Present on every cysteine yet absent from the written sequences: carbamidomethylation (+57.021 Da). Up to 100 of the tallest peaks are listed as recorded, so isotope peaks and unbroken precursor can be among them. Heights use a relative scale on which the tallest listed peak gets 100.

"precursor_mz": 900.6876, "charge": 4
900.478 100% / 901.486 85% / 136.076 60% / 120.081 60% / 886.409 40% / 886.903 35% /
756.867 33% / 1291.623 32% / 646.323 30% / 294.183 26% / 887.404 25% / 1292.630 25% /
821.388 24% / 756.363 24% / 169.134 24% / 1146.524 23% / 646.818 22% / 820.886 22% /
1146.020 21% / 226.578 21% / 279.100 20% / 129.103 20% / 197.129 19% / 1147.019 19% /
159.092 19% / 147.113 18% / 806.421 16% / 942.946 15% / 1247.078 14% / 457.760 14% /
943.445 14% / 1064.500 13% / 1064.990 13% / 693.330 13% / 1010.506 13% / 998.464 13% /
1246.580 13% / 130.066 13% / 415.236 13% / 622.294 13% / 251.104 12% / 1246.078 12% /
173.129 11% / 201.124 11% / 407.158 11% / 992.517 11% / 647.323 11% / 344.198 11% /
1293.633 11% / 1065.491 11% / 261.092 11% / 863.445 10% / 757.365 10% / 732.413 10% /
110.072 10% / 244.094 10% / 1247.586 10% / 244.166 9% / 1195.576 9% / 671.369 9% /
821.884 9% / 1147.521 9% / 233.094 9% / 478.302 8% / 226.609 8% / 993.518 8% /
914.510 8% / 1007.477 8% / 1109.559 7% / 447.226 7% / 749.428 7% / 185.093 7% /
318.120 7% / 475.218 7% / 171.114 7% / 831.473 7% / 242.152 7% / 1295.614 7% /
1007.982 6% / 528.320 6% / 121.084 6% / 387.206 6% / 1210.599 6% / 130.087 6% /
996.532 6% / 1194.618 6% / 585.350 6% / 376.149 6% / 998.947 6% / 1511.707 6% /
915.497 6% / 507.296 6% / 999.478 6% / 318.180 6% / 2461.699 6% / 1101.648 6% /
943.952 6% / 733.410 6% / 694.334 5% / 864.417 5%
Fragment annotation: 147.11 y1 +K | 294.18 y2 +F | 478.30 y4 +AI | 749.43 y6 +RD | 992.52 y8 +QD | 1291.62 y11 +PSD | 646.32 y11++ | 1511.71 y13 +GY | 756.36 y13++ | 820.89 y14++ +E | 886.41 y15++ +M | 942.95 y16++ +L | 1064.50 y18++ +DQ | 1146.02 y19++ +Y | 1195.58 y20++ +V | 1246.08 y21++ +T | 1295.61 y22++ +V | 279.10 b2 +YD | 376.15 b3 +P | 475.22 b4 +V | 622.29 b5 +F | 693.33 b6 +A | 806.42 b7 +L | 863.45 b8 +G | 1010.51 b9 +F | 1109.56 b10 +V | 1210.60 b11 +T | 129.10 y1-H2O | 130.09 y1-NH3 | 732.41 y6-NH3 | 998.46 y17-NH3++ | 261.09 b2-H2O | 251.10 a2 | 447.23 a4 | 169.13 internal-PV-CO | 171.11 internal-LG | 173.13 internal-VT-CO | 185.09 internal-PS | 197.13 internal-PV | 201.12 internal-VT | 242.15 internal-QL | 244.09 internal-DQ | 318.18 internal-VFA | 344.20 internal-PVF | 407.16 internal-YDQ | 415.24 internal-PVFA | 528.32 internal-PVFAL | 120.08 immonium F | 136.08 immonium Y | 121.08 immonium F iso1 | 694.33 b6 iso1 | 733.41 y6-NH3 iso1 | 756.87 y13++ iso1 | 757.37 y13++ iso2 | 821.39 y14++ iso1 | 821.88 y14++ iso2 | 943.45 y16++ iso1 | 943.95 y16++ iso2 | 993.52 y8 iso1 | 1146.52 y19++ iso1 | 1147.02 y19++ iso2 | 1147.52 y19++ iso3 | 1246.58 y21++ iso1 | 1247.08 y21++ iso2 | 1247.59 y21++ iso3 | 1292.63 y11 iso1 | 1293.63 y11 iso2
Top hit: YDPVFALGFVTVYDQLMEGYPSDQDRDAIFK [99%]
Molecular formula: C166H239N37O51S; Matched intensity: 66%; Bond coverage: 22 of 30; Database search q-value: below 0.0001; Species: Arabidopsis thaliana; Precursor neutral mass: 3598.721 Da; Order not fixed by the main ion series: Y1-D2, D14-Q15, G19-Y20, P21-D23, Q24-D25, R26-D27, A28-I29

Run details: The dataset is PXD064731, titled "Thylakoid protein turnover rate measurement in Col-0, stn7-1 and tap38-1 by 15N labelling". Organism: Arabidopsis thaliana. Thylakoid proteins reduced (TCEP), alkylated (iodoacetamide), trypsin in-solution digest, C18 desalting; nano-LC (Ultimate 3000, PepMap C18) on Orbitrap Exploris 240 with a long acetonitrile gradient; 15N metabolic labelling for turnover. Recorded for this sample: strain: Col-0; genotype: wild type; treatment: 15N metabolic labelling. The protease here was trypsin. Spectra were recorded on Orbitrap Exploris 240 using HCD fragmentation.